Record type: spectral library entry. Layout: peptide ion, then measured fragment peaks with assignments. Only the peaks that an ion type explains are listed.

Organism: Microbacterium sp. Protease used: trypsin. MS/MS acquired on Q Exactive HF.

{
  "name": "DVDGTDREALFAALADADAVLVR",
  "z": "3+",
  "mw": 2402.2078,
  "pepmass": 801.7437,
  "peaks": [[1361.641,405,"b13"],[1290.599,70,"b12"],[1219.555,212,"b11"],[1113.639,89,"y11"],[1072.477,562,"b10"],[1044.498,67,"a10"],[1042.596,339,"y10"],[959.402,167,"b9"],[929.505,1000,"y9"],[858.468,915,"y8"],[743.442,281,"y7"],[672.404,241,"y6"],[610.284,58,"b11²⁺"],[557.376,338,"y5"],[486.346,68,"y4"],[387.272,88,"y3"],[290.148,57,"int FAA"],[274.187,72,"y2"],[219.113,57,"int FA"],[187.108,91,"a2"],[185.127,74,"int AL"],[175.118,299,"y1"]]
}
Match probability: 0.99

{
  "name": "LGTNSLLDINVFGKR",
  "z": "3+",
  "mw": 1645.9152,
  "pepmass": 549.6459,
  "peaks": [[1061.610,865,"y9"],[948.529,976,"y8"],[833.501,527,"y7"],[720.414,934,"y6"],[703.391,119,"y6-NH3"],[606.372,307,"y5"],[568.312,113,"b6-H2O"],[507.305,1000,"y4"],[360.235,332,"y3"],[315.168,155,"int NSL"],[229.118,157,"int LD"],[216.098,129,"int TN"],[202.083,141,"int NS"],[201.124,484,"int SL"],[186.125,125,"int GK"],[175.119,386,"y1"],[173.129,176,"int SL-CO"],[171.113,467,"b2"],[159.076,89,"int GT"],[143.118,142,"a2"],[120.081,115,"imm F"]]
}
Match probability: 0.99

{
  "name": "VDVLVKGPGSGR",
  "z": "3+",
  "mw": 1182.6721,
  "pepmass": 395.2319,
  "peaks": [[757.433,182,"y8"],[658.365,518,"y7"],[530.264,742,"y6"],[473.246,215,"y5"],[215.103,467,"b2"],[187.108,477,"a2"],[175.120,184,"y1"],[86.097,1000,"imm L/I"],[84.081,351,"imm K-NH3"]]
}
Match probability: 0.99